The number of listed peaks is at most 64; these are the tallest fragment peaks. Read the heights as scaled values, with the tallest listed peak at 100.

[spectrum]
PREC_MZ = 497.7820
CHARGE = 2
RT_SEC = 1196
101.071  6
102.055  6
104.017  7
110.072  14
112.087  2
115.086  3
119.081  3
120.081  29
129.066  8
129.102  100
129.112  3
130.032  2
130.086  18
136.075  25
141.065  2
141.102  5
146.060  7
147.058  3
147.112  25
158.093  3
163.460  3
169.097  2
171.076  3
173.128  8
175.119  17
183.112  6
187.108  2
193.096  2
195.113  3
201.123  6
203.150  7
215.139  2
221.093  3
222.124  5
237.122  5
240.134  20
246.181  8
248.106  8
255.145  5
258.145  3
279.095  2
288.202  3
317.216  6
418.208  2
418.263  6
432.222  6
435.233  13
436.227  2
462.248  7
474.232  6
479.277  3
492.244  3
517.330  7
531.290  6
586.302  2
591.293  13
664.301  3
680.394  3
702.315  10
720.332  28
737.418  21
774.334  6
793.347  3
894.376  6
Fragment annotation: 129.102 [y1-H2O+], 136.075 [immonium Y], 147.112 [y1+], 737.418 [y7+], 240.134 [b2-H2O+], 130.086 [y1-NH3+], 246.181 [y2+], 517.330 [y5+], 201.123 [y4-NH3++], 418.263 [y4+], 102.055 [a1+], 317.216 [y3+], 258.145 [b2+], 680.394 [y6+]
Best match: EKGYVTAVK
Confidence: 99%
Alternative assignments: none found
Theoretical neutral mass: 993.5495 Da
Precursor error: -0.0 ppm
Stretches of unproven order: E1-K2

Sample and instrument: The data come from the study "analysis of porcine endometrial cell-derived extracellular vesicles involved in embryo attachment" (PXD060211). The origin of the sample is Sus scrofa domesticus. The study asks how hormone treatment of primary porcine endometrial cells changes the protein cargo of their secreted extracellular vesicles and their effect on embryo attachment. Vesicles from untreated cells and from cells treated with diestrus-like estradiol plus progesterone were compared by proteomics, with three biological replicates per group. Experimental condition: strain: primary endometrial cells; material: extracellular vesicles from cell culture medium; medium: DMEM without fetal bovine serum. Digested with trypsin. For these measurements the instrument was Q Exactive.